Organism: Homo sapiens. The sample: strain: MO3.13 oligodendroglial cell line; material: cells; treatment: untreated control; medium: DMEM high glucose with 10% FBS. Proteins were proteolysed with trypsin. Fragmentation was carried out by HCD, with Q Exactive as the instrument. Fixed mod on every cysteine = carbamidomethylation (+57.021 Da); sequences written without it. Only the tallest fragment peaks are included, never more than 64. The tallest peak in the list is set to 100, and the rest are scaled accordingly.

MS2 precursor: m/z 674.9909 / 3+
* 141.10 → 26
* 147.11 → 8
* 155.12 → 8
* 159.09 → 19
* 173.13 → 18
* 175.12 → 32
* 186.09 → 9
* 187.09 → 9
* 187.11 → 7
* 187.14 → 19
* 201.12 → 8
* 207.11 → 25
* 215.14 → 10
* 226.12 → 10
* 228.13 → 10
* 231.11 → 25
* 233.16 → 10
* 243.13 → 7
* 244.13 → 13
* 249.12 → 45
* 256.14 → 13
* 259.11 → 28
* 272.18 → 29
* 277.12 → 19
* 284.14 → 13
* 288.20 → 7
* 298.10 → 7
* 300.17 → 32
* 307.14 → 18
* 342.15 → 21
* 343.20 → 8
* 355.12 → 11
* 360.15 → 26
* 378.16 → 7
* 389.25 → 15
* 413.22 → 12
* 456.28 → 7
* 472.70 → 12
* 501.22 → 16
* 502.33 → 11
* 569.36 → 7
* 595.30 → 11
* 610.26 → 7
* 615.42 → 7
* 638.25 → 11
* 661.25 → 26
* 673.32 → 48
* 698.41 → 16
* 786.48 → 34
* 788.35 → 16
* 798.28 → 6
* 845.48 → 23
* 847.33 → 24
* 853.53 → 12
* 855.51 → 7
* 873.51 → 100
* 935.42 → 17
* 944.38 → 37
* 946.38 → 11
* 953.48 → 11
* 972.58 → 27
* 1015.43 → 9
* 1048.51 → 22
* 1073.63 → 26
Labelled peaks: y1 +K at 147.11, y2 +C at 307.14, y4 +GH at 501.22, y5 +C at 661.25, y6 +W at 847.33, y7 +P at 944.38, y7^2 at 472.70, y8 +A at 1015.43, b2 +KD at 244.13, b3 +V at 343.20, b4 +L at 456.28, b5 +I at 569.36, b6 +E at 698.41, b7 +F at 845.48, b2-H2O at 226.12, int CGH at 355.12, int PWCGH at 638.25, int PWCGHC at 798.28, immonium W at 159.09
Best match: KDVLIEFYAPWCGHCK, probability 0.99
Formula: C93H135N23O24S2; Matched intensity: 25%; Cleavages seen: 13 of 15; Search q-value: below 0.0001